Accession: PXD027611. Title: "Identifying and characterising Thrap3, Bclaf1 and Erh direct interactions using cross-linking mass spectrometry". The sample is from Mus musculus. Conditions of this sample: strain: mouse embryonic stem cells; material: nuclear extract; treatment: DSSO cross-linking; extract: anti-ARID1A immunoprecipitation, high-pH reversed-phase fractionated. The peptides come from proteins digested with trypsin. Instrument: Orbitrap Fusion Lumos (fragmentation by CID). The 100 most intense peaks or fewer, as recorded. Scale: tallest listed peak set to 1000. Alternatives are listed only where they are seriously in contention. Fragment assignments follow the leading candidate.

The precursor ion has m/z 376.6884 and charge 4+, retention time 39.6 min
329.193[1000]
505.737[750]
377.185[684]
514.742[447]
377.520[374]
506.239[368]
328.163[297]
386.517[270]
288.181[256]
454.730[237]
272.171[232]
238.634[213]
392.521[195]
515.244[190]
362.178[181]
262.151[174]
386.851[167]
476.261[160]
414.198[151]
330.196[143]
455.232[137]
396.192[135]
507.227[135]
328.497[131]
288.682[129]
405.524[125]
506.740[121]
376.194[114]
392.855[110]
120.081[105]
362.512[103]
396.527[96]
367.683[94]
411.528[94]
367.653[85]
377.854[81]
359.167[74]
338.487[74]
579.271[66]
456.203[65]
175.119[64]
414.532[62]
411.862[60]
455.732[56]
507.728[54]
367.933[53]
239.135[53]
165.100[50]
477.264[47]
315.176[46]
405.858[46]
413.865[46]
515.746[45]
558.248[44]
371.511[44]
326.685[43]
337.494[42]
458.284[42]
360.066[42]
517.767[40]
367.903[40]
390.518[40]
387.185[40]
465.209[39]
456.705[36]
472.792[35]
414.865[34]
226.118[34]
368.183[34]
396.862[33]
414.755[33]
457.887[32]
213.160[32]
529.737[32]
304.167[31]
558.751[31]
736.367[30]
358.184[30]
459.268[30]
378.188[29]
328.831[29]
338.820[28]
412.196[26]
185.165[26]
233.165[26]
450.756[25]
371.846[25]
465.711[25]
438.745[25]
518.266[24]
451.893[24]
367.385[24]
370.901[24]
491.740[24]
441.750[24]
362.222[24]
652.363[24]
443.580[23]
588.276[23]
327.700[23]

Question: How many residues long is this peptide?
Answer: 13 residues in total.

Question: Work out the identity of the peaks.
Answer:
y3 329.193
b9-H2O^2 505.737
b9^2 514.742
b9-H2O^2 M+1 506.239
y2 272.171
y4^2 238.634
b10^3 392.521
b9^2 M+1 515.244
y4 476.261
y3 M+1 330.196
b9-H2O^2 M+2 506.740
b10^3 M+1 392.855
imm(F) 120.081
b11^3 411.528
b10-H2O^2 579.271
b8-H2O^2 456.203
y1 175.119
b11^3 M+1 411.862
y4^2 M+1 239.135
y3^2 165.100
y4 M+1 477.264
b9^2 M+2 515.746
y9^2 517.767
b8^2 465.209
b8-H2O^2 M+1 456.705
internal VFG 304.167
b11^3 M+2 412.196
b8^2 M+1 465.711
y9^2 M+1 518.266
b10^2 588.276

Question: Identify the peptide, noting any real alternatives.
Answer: HQFGTDKDVFGPR
P(correct): 99%

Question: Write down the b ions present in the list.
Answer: b8, b9, b10 and b11.

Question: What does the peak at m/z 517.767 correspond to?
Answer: The peak at m/z 517.767 is assigned to y9^2, which represents the last 9 residues (TDKDVFGPR), charge 2+.

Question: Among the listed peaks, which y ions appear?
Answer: y1, y2, y3, y4 and y9.

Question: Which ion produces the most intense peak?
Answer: What appears at m/z 329.193 is y3, namely the last 3 residues (GPR), charge 1+.